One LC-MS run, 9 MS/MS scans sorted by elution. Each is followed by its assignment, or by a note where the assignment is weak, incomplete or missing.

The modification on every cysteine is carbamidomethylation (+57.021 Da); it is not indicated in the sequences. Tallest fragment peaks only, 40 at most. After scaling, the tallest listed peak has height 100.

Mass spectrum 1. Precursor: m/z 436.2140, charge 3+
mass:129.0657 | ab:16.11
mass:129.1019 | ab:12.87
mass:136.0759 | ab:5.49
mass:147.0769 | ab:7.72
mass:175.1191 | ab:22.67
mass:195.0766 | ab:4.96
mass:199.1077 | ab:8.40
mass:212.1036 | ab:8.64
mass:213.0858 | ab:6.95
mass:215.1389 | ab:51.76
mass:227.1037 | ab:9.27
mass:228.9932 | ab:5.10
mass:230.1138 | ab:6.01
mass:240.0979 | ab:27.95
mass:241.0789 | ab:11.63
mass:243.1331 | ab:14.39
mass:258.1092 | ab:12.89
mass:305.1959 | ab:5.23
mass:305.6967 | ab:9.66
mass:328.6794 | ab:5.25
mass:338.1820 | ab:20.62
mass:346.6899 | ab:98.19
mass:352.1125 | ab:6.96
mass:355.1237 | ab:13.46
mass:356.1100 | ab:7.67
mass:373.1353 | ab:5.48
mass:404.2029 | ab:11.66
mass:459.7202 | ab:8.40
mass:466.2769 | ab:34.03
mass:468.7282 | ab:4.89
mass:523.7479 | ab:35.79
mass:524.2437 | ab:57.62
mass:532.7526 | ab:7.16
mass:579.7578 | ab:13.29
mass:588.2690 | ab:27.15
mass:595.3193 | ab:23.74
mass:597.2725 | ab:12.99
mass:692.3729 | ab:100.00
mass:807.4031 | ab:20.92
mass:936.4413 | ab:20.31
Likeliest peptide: no reliable match

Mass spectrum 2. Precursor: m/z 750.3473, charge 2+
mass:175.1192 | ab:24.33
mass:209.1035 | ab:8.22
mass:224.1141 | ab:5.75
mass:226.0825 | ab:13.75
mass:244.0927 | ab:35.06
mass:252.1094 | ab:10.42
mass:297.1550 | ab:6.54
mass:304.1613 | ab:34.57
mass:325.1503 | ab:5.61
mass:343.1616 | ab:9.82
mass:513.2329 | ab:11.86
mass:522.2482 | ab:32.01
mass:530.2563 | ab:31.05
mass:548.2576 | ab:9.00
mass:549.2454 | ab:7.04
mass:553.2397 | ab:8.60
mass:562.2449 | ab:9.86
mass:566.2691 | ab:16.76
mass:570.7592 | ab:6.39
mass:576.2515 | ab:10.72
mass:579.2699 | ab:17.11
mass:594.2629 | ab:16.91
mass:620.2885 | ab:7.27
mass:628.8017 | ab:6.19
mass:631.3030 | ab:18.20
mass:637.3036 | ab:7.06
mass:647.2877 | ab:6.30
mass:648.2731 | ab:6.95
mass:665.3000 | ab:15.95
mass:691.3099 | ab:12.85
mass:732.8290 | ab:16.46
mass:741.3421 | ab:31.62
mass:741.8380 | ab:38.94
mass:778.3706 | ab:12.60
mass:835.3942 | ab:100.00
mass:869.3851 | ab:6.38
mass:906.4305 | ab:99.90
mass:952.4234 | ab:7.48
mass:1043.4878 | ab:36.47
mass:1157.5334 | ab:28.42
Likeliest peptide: no reliable match

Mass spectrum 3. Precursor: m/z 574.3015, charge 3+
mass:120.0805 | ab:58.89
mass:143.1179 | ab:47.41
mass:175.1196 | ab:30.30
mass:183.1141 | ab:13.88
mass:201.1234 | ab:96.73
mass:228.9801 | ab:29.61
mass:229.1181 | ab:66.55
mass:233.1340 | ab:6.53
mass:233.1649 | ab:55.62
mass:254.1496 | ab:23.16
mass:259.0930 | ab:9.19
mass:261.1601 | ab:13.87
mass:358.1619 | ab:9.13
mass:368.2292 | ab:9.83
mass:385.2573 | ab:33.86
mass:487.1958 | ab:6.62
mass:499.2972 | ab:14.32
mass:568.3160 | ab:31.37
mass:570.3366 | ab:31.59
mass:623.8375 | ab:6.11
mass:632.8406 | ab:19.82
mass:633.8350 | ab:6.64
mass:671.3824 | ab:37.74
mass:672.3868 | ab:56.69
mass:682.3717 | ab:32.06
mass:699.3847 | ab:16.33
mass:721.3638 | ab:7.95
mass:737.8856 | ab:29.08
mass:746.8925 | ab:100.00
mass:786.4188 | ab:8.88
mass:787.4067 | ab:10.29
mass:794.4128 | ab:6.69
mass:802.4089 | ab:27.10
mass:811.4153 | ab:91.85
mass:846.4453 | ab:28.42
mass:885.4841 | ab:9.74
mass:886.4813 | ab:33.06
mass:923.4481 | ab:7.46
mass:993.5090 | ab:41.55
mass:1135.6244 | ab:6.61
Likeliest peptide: VEEVERFFEANPIK[+14.0157] (20%); VEEVER[+14.0157]FFEANPIK (15%)
Peak labels, taking the likeliest candidate:
mass:120.0805 | ab:58.89 | id:immonium F
mass:143.1179 | ab:47.41 | id:y_1-H2O+
mass:175.1196 | ab:30.30 | id:?
mass:183.1141 | ab:13.88 | id:?
mass:201.1234 | ab:96.73 | id:a_2+
mass:228.9801 | ab:29.61 | id:?
mass:229.1181 | ab:66.55 | id:b_2+
mass:233.1340 | ab:6.53 | id:?
mass:233.1649 | ab:55.62 | id:?
mass:254.1496 | ab:23.16 | id:?
mass:259.0930 | ab:9.19 | id:int EE
mass:261.1601 | ab:13.87 | id:?
mass:358.1619 | ab:9.13 | id:b_3+
mass:368.2292 | ab:9.83 | id:?
mass:385.2573 | ab:33.86 | id:?
mass:487.1958 | ab:6.62 | id:?
mass:499.2972 | ab:14.32 | id:?
mass:568.3160 | ab:31.37 | id:y_9++
mass:570.3366 | ab:31.59 | id:?
mass:623.8375 | ab:6.11 | id:y_10-H2O++
mass:632.8406 | ab:19.82 | id:y_10++
mass:633.8350 | ab:6.64 | id:?
mass:671.3824 | ab:37.74 | id:?
mass:672.3868 | ab:56.69 | id:?
mass:682.3717 | ab:32.06 | id:y_11++
mass:699.3847 | ab:16.33 | id:?
mass:721.3638 | ab:7.95 | id:?
mass:737.8856 | ab:29.08 | id:y_12-H2O++
mass:746.8925 | ab:100.00 | id:y_12++
mass:786.4188 | ab:8.88 | id:?
mass:787.4067 | ab:10.29 | id:?
mass:794.4128 | ab:6.69 | id:?
mass:802.4089 | ab:27.10 | id:y_13-H2O++
mass:811.4153 | ab:91.85 | id:y_13++
mass:846.4453 | ab:28.42 | id:?
mass:885.4841 | ab:9.74 | id:?
mass:886.4813 | ab:33.06 | id:?
mass:923.4481 | ab:7.46 | id:?
mass:993.5090 | ab:41.55 | id:?
mass:1135.6244 | ab:6.61 | id:y_9+

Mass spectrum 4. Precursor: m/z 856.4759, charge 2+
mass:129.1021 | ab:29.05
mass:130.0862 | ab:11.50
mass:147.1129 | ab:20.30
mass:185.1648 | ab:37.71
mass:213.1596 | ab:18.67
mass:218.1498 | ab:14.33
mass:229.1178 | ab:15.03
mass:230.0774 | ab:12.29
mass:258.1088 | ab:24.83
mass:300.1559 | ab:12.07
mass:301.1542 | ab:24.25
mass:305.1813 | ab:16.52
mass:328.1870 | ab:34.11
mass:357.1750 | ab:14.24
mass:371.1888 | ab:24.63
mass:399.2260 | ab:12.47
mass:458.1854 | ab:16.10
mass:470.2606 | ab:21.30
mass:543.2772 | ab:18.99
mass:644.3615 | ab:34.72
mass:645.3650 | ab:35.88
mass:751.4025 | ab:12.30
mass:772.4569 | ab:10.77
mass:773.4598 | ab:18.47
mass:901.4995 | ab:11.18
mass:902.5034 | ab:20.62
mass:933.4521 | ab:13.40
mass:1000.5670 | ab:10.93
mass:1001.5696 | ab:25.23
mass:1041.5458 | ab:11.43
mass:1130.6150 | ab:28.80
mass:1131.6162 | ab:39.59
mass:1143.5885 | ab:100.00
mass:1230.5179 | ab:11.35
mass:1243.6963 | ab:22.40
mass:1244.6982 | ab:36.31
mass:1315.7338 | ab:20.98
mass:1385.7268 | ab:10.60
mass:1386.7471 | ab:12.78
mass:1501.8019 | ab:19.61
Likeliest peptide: VLDAALEVEKPEISAK (99%)
Peak labels:
mass:129.1021 | ab:29.05 | id:y_1-H2O+
mass:130.0862 | ab:11.50 | id:y_1-NH3+
mass:147.1129 | ab:20.30 | id:y_1+
mass:185.1648 | ab:37.71 | id:a_2+
mass:213.1596 | ab:18.67 | id:b_2+
mass:218.1498 | ab:14.33 | id:y_2+
mass:229.1178 | ab:15.03 | id:?
mass:230.0774 | ab:12.29 | id:?
mass:258.1088 | ab:24.83 | id:int DAA
mass:300.1559 | ab:12.07 | id:int LDA
mass:301.1542 | ab:24.25 | id:?
mass:305.1813 | ab:16.52 | id:y_3+
mass:328.1870 | ab:34.11 | id:b_3+
mass:357.1750 | ab:14.24 | id:?
mass:371.1888 | ab:24.63 | id:?
mass:399.2260 | ab:12.47 | id:b_4+
mass:458.1854 | ab:16.10 | id:?
mass:470.2606 | ab:21.30 | id:b_5+
mass:543.2772 | ab:18.99 | id:?
mass:644.3615 | ab:34.72 | id:y_6+
mass:645.3650 | ab:35.88 | id:?
mass:751.4025 | ab:12.30 | id:?
mass:772.4569 | ab:10.77 | id:y_7+
mass:773.4598 | ab:18.47 | id:?
mass:901.4995 | ab:11.18 | id:y_8+
mass:902.5034 | ab:20.62 | id:?
mass:933.4521 | ab:13.40 | id:?
mass:1000.5670 | ab:10.93 | id:y_9+
mass:1001.5696 | ab:25.23 | id:?
mass:1041.5458 | ab:11.43 | id:?
mass:1130.6150 | ab:28.80 | id:?
mass:1131.6162 | ab:39.59 | id:?
mass:1143.5885 | ab:100.00 | id:?
mass:1230.5179 | ab:11.35 | id:?
mass:1243.6963 | ab:22.40 | id:?
mass:1244.6982 | ab:36.31 | id:?
mass:1315.7338 | ab:20.98 | id:?
mass:1385.7268 | ab:10.60 | id:?
mass:1386.7471 | ab:12.78 | id:?
mass:1501.8019 | ab:19.61 | id:?

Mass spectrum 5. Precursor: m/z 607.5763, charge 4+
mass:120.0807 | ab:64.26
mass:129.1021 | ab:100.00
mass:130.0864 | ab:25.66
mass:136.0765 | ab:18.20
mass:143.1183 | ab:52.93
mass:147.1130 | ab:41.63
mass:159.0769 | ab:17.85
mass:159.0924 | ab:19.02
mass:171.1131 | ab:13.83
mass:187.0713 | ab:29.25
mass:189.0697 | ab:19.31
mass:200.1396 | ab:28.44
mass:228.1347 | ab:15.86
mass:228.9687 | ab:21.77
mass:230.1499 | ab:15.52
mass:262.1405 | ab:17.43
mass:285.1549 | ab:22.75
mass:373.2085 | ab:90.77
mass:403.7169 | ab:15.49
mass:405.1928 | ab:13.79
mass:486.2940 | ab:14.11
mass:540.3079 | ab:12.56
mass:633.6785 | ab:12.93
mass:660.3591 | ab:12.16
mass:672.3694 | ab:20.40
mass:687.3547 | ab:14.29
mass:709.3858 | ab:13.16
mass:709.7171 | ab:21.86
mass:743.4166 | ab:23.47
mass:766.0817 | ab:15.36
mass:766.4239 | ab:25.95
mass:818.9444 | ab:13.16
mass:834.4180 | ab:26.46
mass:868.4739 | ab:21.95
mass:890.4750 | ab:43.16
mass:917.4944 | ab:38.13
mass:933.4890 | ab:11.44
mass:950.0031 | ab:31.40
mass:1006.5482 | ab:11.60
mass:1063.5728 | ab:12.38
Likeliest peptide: MGINLYVTKESLK[+14.0157]EFE[+14.0157]EAGIK (5%); MGINLYVTKESLK[+14.0157]EFEE[+14.0157]AGIK (5%); MGINLYVTK[+14.0157]ESLKEFE[+14.0157]EAGIK (5%); MGINLYVTK[+14.0157]ESLKEFEE[+14.0157]AGIK (5%)
Peak labels, taking the likeliest candidate:
mass:120.0807 | ab:64.26 | id:immonium F
mass:129.1021 | ab:100.00 | id:y_1-H2O+
mass:130.0864 | ab:25.66 | id:y_1-NH3+
mass:136.0765 | ab:18.20 | id:immonium Y
mass:143.1183 | ab:52.93 | id:?
mass:147.1130 | ab:41.63 | id:y_1+
mass:159.0769 | ab:17.85 | id:?
mass:159.0924 | ab:19.02 | id:?
mass:171.1131 | ab:13.83 | id:?
mass:187.0713 | ab:29.25 | id:?
mass:189.0697 | ab:19.31 | id:b_2+
mass:200.1396 | ab:28.44 | id:?
mass:228.1347 | ab:15.86 | id:?
mass:228.9687 | ab:21.77 | id:?
mass:230.1499 | ab:15.52 | id:?
mass:262.1405 | ab:17.43 | id:?
mass:285.1549 | ab:22.75 | id:int GIN
mass:373.2085 | ab:90.77 | id:?
mass:403.7169 | ab:15.49 | id:?
mass:405.1928 | ab:13.79 | id:?
mass:486.2940 | ab:14.11 | id:?
mass:540.3079 | ab:12.56 | id:?
mass:633.6785 | ab:12.93 | id:y_16+++
mass:660.3591 | ab:12.16 | id:y_6+
mass:672.3694 | ab:20.40 | id:?
mass:687.3547 | ab:14.29 | id:?
mass:709.3858 | ab:13.16 | id:y_18+++
mass:709.7171 | ab:21.86 | id:y_18+++ M+1
mass:743.4166 | ab:23.47 | id:?
mass:766.0817 | ab:15.36 | id:y_20+++
mass:766.4239 | ab:25.95 | id:?
mass:818.9444 | ab:13.16 | id:y_14++
mass:834.4180 | ab:26.46 | id:?
mass:868.4739 | ab:21.95 | id:y_15++
mass:890.4750 | ab:43.16 | id:?
mass:917.4944 | ab:38.13 | id:?
mass:933.4890 | ab:11.44 | id:?
mass:950.0031 | ab:31.40 | id:y_16++
mass:1006.5482 | ab:11.60 | id:y_17++
mass:1063.5728 | ab:12.38 | id:y_18++

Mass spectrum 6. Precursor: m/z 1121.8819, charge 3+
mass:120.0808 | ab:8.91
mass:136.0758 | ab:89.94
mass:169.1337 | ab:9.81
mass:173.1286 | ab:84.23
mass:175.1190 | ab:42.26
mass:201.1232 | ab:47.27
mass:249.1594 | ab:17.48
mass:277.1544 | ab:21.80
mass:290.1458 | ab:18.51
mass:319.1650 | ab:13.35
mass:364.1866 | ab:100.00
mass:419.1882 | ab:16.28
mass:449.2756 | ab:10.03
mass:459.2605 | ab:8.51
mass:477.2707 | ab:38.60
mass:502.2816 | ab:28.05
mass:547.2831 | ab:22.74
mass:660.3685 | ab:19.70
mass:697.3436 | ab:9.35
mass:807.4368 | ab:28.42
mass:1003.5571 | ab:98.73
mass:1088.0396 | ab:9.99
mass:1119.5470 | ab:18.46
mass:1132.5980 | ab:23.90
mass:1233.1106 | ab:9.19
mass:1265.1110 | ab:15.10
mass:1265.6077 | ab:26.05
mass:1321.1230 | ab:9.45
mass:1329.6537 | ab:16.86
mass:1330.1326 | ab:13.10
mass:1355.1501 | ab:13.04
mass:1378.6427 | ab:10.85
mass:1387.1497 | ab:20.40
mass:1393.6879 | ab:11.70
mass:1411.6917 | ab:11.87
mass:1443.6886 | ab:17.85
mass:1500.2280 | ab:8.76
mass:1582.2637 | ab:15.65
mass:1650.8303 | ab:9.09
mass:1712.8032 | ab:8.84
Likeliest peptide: not identified

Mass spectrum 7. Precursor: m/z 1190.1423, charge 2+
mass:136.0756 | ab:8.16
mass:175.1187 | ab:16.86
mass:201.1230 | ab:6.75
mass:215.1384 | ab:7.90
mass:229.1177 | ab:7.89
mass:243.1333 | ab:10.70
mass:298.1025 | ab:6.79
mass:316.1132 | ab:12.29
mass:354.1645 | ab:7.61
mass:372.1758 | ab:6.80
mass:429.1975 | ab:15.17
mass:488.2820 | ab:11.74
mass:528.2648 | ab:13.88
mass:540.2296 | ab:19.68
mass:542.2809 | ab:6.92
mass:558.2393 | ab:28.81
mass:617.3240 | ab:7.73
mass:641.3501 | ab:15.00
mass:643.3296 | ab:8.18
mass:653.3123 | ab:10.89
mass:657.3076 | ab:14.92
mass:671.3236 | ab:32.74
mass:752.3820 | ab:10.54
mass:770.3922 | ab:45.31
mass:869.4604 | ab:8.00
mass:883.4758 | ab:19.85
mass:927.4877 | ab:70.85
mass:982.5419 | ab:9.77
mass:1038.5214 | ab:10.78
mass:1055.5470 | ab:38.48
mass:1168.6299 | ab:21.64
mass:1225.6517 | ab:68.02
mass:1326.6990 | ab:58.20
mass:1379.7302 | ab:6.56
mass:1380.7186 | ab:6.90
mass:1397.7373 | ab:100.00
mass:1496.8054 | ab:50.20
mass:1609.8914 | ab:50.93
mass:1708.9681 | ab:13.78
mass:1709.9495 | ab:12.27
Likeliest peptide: EIEADLVLVATGIQPNVELAER (99%)
Peak labels:
mass:136.0756 | ab:8.16 | id:?
mass:175.1187 | ab:16.86 | id:y_1+
mass:201.1230 | ab:6.75 | id:int DL-CO
mass:215.1384 | ab:7.90 | id:a_2+
mass:229.1177 | ab:7.89 | id:int DL
mass:243.1333 | ab:10.70 | id:b_2+
mass:298.1025 | ab:6.79 | id:int EAD-H2O
mass:316.1132 | ab:12.29 | id:int EAD
mass:354.1645 | ab:7.61 | id:b_3-H2O+
mass:372.1758 | ab:6.80 | id:b_3+
mass:429.1975 | ab:15.17 | id:int IEAD
mass:488.2820 | ab:11.74 | id:y_4+
mass:528.2648 | ab:13.88 | id:?
mass:540.2296 | ab:19.68 | id:b_5-H2O+
mass:542.2809 | ab:6.92 | id:?
mass:558.2393 | ab:28.81 | id:b_5+
mass:617.3240 | ab:7.73 | id:y_5+
mass:641.3501 | ab:15.00 | id:?
mass:643.3296 | ab:8.18 | id:a_6+
mass:653.3123 | ab:10.89 | id:b_6-H2O+
mass:657.3076 | ab:14.92 | id:?
mass:671.3236 | ab:32.74 | id:b_6+
mass:752.3820 | ab:10.54 | id:b_7-H2O+
mass:770.3922 | ab:45.31 | id:b_7+
mass:869.4604 | ab:8.00 | id:?
mass:883.4758 | ab:19.85 | id:b_8+
mass:927.4877 | ab:70.85 | id:y_8+
mass:982.5419 | ab:9.77 | id:b_9+
mass:1038.5214 | ab:10.78 | id:y_9-NH3+
mass:1055.5470 | ab:38.48 | id:y_9+
mass:1168.6299 | ab:21.64 | id:y_10+
mass:1225.6517 | ab:68.02 | id:y_11+
mass:1326.6990 | ab:58.20 | id:y_12+
mass:1379.7302 | ab:6.56 | id:y_13-H2O+
mass:1380.7186 | ab:6.90 | id:y_13-NH3+
mass:1397.7373 | ab:100.00 | id:y_13+
mass:1496.8054 | ab:50.20 | id:y_14+
mass:1609.8914 | ab:50.93 | id:y_15+
mass:1708.9681 | ab:13.78 | id:y_16+
mass:1709.9495 | ab:12.27 | id:?

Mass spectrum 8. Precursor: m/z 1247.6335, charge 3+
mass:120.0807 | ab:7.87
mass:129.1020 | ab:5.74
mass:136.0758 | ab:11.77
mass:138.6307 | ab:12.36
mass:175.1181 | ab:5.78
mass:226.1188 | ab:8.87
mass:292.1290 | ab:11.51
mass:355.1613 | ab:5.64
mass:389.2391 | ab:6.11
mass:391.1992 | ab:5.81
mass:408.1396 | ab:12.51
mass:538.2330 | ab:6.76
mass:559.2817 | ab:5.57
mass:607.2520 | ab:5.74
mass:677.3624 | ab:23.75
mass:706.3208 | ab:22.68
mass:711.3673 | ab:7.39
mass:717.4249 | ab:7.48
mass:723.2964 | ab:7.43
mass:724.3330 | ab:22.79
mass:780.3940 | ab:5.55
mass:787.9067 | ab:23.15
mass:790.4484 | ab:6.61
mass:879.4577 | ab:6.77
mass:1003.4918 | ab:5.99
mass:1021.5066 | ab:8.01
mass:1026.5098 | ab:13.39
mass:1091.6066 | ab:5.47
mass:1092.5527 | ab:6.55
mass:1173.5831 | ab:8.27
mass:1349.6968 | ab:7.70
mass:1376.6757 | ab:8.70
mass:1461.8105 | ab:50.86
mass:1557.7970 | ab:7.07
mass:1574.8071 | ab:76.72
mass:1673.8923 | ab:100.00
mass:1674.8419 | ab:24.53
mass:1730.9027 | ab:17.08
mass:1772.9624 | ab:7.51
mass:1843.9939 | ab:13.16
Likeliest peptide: YQVM[+15.9949]SVPTVAVNESVEFIGVPQEENFLNTLLEK via the M+1 peak (90%)
Peak labels:
mass:120.0807 | ab:7.87 | id:immonium F
mass:129.1020 | ab:5.74 | id:y_1-H2O+
mass:136.0758 | ab:11.77 | id:immonium Y
mass:138.6307 | ab:12.36 | id:?
mass:175.1181 | ab:5.78 | id:?
mass:226.1188 | ab:8.87 | id:int PQ
mass:292.1290 | ab:11.51 | id:b_2+
mass:355.1613 | ab:5.64 | id:int PQE
mass:389.2391 | ab:6.11 | id:y_3+
mass:391.1992 | ab:5.81 | id:b_3+
mass:408.1396 | ab:12.51 | id:?
mass:538.2330 | ab:6.76 | id:b_4+
mass:559.2817 | ab:5.57 | id:?
mass:607.2520 | ab:5.74 | id:b_5-H2O+
mass:677.3624 | ab:23.75 | id:?
mass:706.3208 | ab:22.68 | id:b_6-H2O+
mass:711.3673 | ab:7.39 | id:?
mass:717.4249 | ab:7.48 | id:y_6+
mass:723.2964 | ab:7.43 | id:?
mass:724.3330 | ab:22.79 | id:b_6+
mass:780.3940 | ab:5.55 | id:?
mass:787.9067 | ab:23.15 | id:y_13++
mass:790.4484 | ab:6.61 | id:?
mass:879.4577 | ab:6.77 | id:?
mass:1003.4918 | ab:5.99 | id:b_9-H2O+
mass:1021.5066 | ab:8.01 | id:b_9+
mass:1026.5098 | ab:13.39 | id:?
mass:1091.6066 | ab:5.47 | id:y_9+
mass:1092.5527 | ab:6.55 | id:b_10+
mass:1173.5831 | ab:8.27 | id:b_11-H2O+
mass:1349.6968 | ab:7.70 | id:y_11+
mass:1376.6757 | ab:8.70 | id:?
mass:1461.8105 | ab:50.86 | id:?
mass:1557.7970 | ab:7.07 | id:y_13-NH3+
mass:1574.8071 | ab:76.72 | id:y_13+
mass:1673.8923 | ab:100.00 | id:y_14+
mass:1674.8419 | ab:24.53 | id:?
mass:1730.9027 | ab:17.08 | id:y_15+
mass:1772.9624 | ab:7.51 | id:?
mass:1843.9939 | ab:13.16 | id:y_16+

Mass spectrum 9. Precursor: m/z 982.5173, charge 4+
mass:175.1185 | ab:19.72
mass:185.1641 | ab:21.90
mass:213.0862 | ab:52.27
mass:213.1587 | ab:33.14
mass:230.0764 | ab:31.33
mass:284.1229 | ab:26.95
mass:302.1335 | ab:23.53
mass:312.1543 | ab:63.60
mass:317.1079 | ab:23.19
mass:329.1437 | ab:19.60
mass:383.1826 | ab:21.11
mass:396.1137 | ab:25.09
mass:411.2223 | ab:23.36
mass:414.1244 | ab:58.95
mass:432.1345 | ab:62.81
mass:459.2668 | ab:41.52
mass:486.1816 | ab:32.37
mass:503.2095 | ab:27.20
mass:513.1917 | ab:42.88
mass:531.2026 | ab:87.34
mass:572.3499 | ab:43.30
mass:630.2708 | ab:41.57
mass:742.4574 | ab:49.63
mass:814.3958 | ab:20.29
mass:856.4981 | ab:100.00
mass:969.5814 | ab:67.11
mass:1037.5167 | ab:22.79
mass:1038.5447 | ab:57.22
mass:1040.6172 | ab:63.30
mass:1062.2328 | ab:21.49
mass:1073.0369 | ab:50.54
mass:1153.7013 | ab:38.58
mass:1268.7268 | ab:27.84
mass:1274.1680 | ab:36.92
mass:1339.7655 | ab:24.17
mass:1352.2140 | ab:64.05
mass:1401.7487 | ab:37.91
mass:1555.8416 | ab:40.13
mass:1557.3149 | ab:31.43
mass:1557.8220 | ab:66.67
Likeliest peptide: GGDAEVVLAPDVVGVFSHEALGHLSEADLAINGILGNLR via the M+2 peak (90%)
Peak labels:
mass:175.1185 | ab:19.72 | id:y_1+
mass:185.1641 | ab:21.90 | id:int VL-CO
mass:213.0862 | ab:52.27 | id:int PD
mass:213.1587 | ab:33.14 | id:int VL
mass:230.0764 | ab:31.33 | id:b_3+
mass:284.1229 | ab:26.95 | id:int APD
mass:302.1335 | ab:23.53 | id:?
mass:312.1543 | ab:63.60 | id:int PDV
mass:317.1079 | ab:23.19 | id:?
mass:329.1437 | ab:19.60 | id:?
mass:383.1826 | ab:21.11 | id:?
mass:396.1137 | ab:25.09 | id:?
mass:411.2223 | ab:23.36 | id:int PDVV
mass:414.1244 | ab:58.95 | id:?
mass:432.1345 | ab:62.81 | id:?
mass:459.2668 | ab:41.52 | id:y_4+
mass:486.1816 | ab:32.37 | id:?
mass:503.2095 | ab:27.20 | id:?
mass:513.1917 | ab:42.88 | id:?
mass:531.2026 | ab:87.34 | id:?
mass:572.3499 | ab:43.30 | id:y_5+
mass:630.2708 | ab:41.57 | id:?
mass:742.4574 | ab:49.63 | id:y_7+
mass:814.3958 | ab:20.29 | id:?
mass:856.4981 | ab:100.00 | id:y_8+
mass:969.5814 | ab:67.11 | id:y_9+
mass:1037.5167 | ab:22.79 | id:?
mass:1038.5447 | ab:57.22 | id:y_30+++
mass:1040.6172 | ab:63.30 | id:y_10+
mass:1062.2328 | ab:21.49 | id:y_31+++
mass:1073.0369 | ab:50.54 | id:?
mass:1153.7013 | ab:38.58 | id:y_11+
mass:1268.7268 | ab:27.84 | id:y_12+
mass:1274.1680 | ab:36.92 | id:y_24++
mass:1339.7655 | ab:24.17 | id:y_13+
mass:1352.2140 | ab:64.05 | id:y_26++
mass:1401.7487 | ab:37.91 | id:y_27++
mass:1555.8416 | ab:40.13 | id:y_15+
mass:1557.3149 | ab:31.43 | id:y_30++
mass:1557.8220 | ab:66.67 | id:y_30++ M+1

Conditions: Sample conditions: organism: Metallosphaera javensis; material: whole cells; treatment: none (host monoculture). Enzyme used for proteolysis: trypsin. Instrument used: Orbitrap Exploris 480. Fragmentation used: HCD.